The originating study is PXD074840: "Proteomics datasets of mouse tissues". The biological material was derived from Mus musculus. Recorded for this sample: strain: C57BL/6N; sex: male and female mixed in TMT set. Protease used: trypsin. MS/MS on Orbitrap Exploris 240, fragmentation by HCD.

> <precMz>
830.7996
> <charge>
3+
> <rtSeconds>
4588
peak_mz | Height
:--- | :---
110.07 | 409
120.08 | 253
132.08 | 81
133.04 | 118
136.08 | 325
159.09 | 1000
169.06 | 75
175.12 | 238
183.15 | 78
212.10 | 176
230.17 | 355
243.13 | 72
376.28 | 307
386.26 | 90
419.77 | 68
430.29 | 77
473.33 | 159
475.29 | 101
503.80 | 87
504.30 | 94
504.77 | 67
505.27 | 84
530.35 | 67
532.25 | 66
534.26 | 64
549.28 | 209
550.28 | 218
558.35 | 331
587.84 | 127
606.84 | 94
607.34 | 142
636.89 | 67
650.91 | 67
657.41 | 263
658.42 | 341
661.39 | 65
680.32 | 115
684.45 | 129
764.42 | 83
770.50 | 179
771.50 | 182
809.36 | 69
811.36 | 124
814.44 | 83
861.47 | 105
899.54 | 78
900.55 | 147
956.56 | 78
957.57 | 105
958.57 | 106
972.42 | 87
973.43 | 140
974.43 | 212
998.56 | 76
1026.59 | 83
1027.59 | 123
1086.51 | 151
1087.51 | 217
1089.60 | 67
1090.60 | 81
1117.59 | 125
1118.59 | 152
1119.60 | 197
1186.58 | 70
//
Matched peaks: 110.07 (H immonium), 230.17 (whole tag), 376.28 (y1), 120.08 (F immonium), 684.45 (b4), 587.84 (b9-H2O++), 861.47 (y6-CH4SO), 475.29 (b6++), 504.30 (b7++ isotope), 503.80 (b7++), 661.39 (b10-H2O++)
Peptide call: [+229.1629]-LLVEHQGVSFLLAEM[+15.9949]AMK[+229.1629]
Confidence: 0.30
Could also be: [+229.1629]-LLVEHQGVSFLLAEMAM[+15.9949]K[+229.1629] [0.30]
Observed mass: 2489.377 Da
Looks chimeric with: [+229.1629]-SLQVLEGC[+57.0215]WVLYEMPNYR, charge 3, m/z 829.42; its peaks: 175.12 (y1), 430.29 (b2), 549.28 (y4), 558.35 (b3), 657.41 (b4), 680.32 (y5), 770.50 (b5), 809.36 (y6), 899.54 (b6), 956.56 (b7), 972.42 (y7)